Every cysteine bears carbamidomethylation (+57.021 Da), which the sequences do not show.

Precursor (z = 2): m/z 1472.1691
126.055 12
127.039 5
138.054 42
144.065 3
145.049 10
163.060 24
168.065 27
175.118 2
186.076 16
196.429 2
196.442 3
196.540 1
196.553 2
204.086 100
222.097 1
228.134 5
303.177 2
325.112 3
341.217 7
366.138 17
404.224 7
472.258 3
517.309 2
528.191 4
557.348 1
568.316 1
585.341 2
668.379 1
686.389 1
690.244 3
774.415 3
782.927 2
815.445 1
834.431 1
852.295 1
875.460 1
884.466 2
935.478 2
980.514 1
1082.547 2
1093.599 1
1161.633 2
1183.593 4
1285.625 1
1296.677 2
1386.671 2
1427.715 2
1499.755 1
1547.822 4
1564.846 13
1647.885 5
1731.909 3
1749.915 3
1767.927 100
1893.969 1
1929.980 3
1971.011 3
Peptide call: LNLMLTFTN[Glycan:HexNAc2Hex6]ITQR (probable, 90%)
Modifications: an N-glycan of composition HexNAc2Hex6 on N9 | Molecular formula: C121H203N21O60S | Monoisotopic mass: 2942.3200 Da | Precursor error: +1.2 ppm | Cleavages seen: 9 of 12
Annotated peaks: 138.054 ox HexNAc fragment, 144.065 ox HexNAc fragment, 168.065 ox HexNAc-2H2O, 175.118 y1, 186.076 ox HexNAc-H2O, 204.086 ox HexNAc, 228.134 b2, 303.177 y2, 341.217 b3, 366.138 ox HexHexNAc, 404.224 y3, 472.258 b4, 517.309 y4, 528.191 ox Hex2HexNAc, 557.348 a5, 568.316 b5-NH3, 585.341 b5, 668.379 b6-H2O, 686.389 b6, 782.927 Y0++, 815.445 b7-H2O, 884.466 Y1++, 980.514 y8, 1093.599 y9, 1161.633 b10, 1564.846 Y0, 1767.927 Y1, 1971.011 Y2

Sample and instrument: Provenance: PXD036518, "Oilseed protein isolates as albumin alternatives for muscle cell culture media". The study tests bulk oilseed protein isolates from rapeseed, cottonseed and soybean as cheap replacements for recombinant albumin in serum-free media for bovine muscle stem cells. The isolates were characterized by shotgun proteomics to relate their protein composition to their function in culture. The sample: organism: Glycine max; material: soybean protein isolate; extract: alkaline extraction, acid precipitation, soluble at pH 7.2, ultrafiltration 3 kDa. The digesting enzyme was trypsin. Instrument used: Orbitrap Exploris 480. Fragmentation used: HCD.